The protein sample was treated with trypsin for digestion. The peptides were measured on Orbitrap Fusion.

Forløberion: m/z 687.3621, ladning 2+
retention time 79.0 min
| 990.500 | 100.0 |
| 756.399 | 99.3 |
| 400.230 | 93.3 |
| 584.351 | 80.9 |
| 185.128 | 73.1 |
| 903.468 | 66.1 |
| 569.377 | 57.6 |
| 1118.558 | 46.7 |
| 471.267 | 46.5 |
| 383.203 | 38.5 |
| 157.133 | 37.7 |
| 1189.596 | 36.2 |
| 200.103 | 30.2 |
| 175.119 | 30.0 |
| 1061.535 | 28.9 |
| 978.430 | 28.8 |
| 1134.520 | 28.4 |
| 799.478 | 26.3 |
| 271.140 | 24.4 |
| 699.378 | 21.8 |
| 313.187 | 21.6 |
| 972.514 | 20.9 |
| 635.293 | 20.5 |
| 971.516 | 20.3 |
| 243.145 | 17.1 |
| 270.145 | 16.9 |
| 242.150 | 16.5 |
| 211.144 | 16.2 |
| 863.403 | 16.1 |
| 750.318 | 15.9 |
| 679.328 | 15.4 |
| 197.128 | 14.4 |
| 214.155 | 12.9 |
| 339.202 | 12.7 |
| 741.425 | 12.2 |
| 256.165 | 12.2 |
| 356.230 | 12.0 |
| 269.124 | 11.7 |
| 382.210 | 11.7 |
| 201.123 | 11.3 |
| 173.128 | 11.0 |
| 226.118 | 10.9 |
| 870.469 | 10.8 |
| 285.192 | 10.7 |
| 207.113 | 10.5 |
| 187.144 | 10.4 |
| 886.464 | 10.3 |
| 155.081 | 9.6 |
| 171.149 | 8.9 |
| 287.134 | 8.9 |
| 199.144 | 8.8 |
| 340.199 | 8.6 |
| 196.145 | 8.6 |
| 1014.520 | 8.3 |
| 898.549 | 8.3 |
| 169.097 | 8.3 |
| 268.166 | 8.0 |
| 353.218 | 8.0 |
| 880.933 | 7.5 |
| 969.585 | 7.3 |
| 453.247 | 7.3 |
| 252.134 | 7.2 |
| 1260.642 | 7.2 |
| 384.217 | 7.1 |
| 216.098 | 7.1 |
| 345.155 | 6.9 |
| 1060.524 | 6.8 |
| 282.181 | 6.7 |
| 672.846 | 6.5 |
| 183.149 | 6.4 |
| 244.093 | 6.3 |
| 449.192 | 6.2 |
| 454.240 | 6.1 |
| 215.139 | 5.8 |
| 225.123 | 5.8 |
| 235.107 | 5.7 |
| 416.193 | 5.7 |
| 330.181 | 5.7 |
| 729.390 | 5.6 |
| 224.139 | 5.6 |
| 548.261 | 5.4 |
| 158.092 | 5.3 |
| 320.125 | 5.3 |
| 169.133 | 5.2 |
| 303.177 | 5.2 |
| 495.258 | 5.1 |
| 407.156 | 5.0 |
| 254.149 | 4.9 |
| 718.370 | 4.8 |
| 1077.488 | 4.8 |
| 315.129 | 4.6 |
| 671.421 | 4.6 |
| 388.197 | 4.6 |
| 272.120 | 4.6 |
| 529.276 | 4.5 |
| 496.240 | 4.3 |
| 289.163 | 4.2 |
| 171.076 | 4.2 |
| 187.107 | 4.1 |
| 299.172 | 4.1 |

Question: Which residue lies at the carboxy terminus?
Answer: It is arginine (R).

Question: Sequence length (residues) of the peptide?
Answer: The peptide has 15 residues.

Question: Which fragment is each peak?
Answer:
- 155.081: int(PG)
- 157.133: a2
- 158.092: y1-17
- 169.097: int(AP)
- 175.119: y1
- 185.128: b2
- 200.103: int(AAG)
- 207.113: int(SF-28)
- 216.098: int(GAS)
- 226.118: int(APG)
- 235.107: int(SF)
- 256.165: b3
- 271.140: int(AAGA)
- 282.181: int(LAP)
- 285.192: a4
- 287.134: int(AGAS)
- 303.177: y3
- 313.187: b4
- 320.125: int(FGD)
- 339.202: int(LAPG)
- 383.203: y4-17
- 400.230: y4
- 407.156: int(SFGD)
- 453.247: b6-18
- 454.240: y5-17
- 471.267: y5
- 584.351: y6
- 699.378: y7
- 756.399: y8
- 990.500: y10
- 1061.535: y11
- 1118.558: y12
- 1189.596: y13
- 1260.642: y14

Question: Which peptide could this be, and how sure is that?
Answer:
#1 LAAGASFGDLAPGAR: near certain, 99%
Looks chimeric with: VSTLTEGDPALLR (2+, m/z 686.38): b2 187.107, y5 569.377, y7 741.425, y8 870.469, y9 971.516